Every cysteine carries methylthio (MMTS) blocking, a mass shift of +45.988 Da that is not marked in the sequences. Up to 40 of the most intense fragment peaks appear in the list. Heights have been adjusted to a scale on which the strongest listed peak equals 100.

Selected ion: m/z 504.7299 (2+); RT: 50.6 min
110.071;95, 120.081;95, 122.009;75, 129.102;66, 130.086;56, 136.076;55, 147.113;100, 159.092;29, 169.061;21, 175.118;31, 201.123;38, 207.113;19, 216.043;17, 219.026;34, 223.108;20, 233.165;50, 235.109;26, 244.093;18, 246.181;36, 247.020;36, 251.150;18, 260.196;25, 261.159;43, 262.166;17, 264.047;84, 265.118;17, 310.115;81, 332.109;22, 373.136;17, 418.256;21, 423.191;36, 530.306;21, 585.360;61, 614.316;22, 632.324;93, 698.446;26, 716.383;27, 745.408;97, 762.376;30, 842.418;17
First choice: CNLEDQIK - strong
Elemental formula: C40H69N11O15S2; Calculated mass: 1007.4416 Da; Mass error: +3.6 ppm; Share of listed intensity explained: 41%; Cleavages seen: 4 of 7; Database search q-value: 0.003; Taxon: Rattus norvegicus
Peak assignments: 147.113 is y1, 260.196 is y2, 632.324 is y5, 745.408 is y6, 264.047 is b2, 129.102 is y1-18, 130.086 is y1-17, 614.316 is y5-18, 842.418 is y7-17, 247.020 is b2-17, 122.009 is a1, 373.136 is internal-EDQ

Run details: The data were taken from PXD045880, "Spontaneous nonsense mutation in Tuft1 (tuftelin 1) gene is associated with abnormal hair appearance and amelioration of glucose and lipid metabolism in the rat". Taxonomy: Rattus norvegicus. Protease used: trypsin. The mass spectrometer used was Orbitrap Exploris 480, with HCD as the fragmentation method.